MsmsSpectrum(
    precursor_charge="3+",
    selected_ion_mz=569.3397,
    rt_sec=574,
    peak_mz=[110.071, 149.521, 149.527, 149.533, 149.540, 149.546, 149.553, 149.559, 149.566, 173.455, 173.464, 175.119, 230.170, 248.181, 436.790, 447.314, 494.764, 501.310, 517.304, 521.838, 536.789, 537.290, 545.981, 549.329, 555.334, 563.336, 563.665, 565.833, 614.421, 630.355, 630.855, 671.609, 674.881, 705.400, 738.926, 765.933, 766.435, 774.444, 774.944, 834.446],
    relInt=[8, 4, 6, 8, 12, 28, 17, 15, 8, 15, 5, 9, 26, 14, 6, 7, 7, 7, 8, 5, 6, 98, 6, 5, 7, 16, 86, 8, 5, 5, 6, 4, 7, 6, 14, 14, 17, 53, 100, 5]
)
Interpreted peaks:
mz,ion
230.170,whole tag
436.790,b3 2+
447.314,y2
501.310,b4 2+
563.336,prec-H2O 3+
563.665,prec-NH3 3+
565.833,b5 2+
630.355,b6 2+
630.855,b6 2+ 13C
705.400,y4
834.446,y5
Likeliest peptide: (tmt)-RK(tmt)EEEEAK(tmt)
Reliability: very high, 99%
Next best: none in contention
Modifications: a TMT 6/10/11-plex tag on the N-terminus, a TMT 6/10/11-plex tag on K2 and a TMT 6/10/11-plex tag on K8
Chemical formula: C65[13C]12H131N16[15N]3O23
Theoretical neutral mass: 1704.9979 Da
Mass error: -0.4 ppm
Intensity explained: 26%
Precursor neutral mass: 1704.997 Da

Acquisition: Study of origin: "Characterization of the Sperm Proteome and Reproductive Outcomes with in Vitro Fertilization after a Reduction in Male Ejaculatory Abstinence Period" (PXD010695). The sample was obtained from Homo sapiens. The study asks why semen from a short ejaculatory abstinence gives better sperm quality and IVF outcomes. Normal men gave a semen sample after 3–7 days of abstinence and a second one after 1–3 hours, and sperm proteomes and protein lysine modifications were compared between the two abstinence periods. The sample: material: sperm from semen; clinical group: normal. Enzyme: trypsin. Note that the data were acquired on Orbitrap Fusion with HCD fragmentation.